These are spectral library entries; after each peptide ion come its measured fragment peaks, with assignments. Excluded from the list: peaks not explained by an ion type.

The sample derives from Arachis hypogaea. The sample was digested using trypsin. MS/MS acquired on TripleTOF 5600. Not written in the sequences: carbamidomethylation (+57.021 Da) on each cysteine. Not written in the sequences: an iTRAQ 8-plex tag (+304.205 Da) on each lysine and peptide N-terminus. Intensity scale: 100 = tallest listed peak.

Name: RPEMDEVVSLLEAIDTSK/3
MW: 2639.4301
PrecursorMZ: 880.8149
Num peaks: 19
229.118 22 internal-EV
451.324 44 y1
461.306 22 b1
467.236 41 b5 2+
581.289 58 b7 2+
639.407 26 y3
674.344 27 b9 2+
754.412 53 y4
867.488 27 y5
887.471 21 b13 2+
933.459 24 b5
938.565 33 y6
1062.517 78 b6
1067.580 41 y7
1133.594 21 a7
1161.584 24 b7
1329.655 100 b9-H2O
1442.765 37 b10-H2O
1702.889 26 b12
P(correct): 99%

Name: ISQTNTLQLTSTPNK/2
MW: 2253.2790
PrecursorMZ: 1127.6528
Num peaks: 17
305.211 50 whole tag
418.298 65 b1
451.316 34 y1
487.319 15 b2-H2O
505.329 31 b2
615.369 21 b3-H2O
633.394 21 b3
662.414 100 y3
734.433 23 b4
763.459 40 y4
850.480 21 y5
1062.617 70 b7
1064.641 29 y7
1118.660 31 precursor-H2O 2+
1119.140 53 precursor-NH3 2+
1192.674 31 y8
1404.809 31 b10
P(correct): 99%

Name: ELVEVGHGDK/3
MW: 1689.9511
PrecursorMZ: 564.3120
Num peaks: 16
110.072 88 imm(H)
195.088 21 internal-GH
305.211 24 whole tag
380.713 15 y4 2+
406.253 14 a1
434.255 92 b1
451.315 51 y1
519.352 12 a2
547.336 100 b2
618.413 14 a3
623.369 48 y3
646.406 32 b3
775.458 32 b4
817.457 18 y5
874.501 12 b5
931.548 22 b6
P(correct): 99%